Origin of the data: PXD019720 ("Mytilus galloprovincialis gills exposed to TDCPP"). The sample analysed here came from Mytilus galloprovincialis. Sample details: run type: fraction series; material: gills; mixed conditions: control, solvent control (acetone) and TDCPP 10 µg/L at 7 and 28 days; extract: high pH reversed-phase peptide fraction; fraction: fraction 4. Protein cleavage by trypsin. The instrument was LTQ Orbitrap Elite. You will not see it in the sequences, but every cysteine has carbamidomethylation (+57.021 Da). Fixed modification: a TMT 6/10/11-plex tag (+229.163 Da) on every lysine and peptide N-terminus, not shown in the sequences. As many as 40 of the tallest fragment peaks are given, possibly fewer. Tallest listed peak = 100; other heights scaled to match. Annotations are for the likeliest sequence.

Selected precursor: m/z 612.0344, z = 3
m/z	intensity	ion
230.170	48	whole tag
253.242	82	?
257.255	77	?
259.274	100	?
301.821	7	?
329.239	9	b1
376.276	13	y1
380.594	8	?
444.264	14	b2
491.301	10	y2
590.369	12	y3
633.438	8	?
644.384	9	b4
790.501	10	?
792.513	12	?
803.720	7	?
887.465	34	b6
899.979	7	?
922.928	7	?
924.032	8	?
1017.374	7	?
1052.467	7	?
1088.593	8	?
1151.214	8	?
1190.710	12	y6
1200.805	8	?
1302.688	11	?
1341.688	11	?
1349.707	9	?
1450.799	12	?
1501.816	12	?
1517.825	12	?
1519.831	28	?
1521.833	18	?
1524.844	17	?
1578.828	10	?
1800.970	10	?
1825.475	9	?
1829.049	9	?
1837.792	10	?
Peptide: VDTVQDKVDK, almost certain, 99%
Modifications: only the fixed ones
Calculated monoisotopic mass: 1833.0816 Da
Explained intensity: 23%
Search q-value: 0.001
Protein: Radial spoke head protein 4A (MGAL_10B056313, A0A8B6FT60)
Species: Mytilus galloprovincialis
Residues whose order the peaks leave open: T3-V4, Q5-D6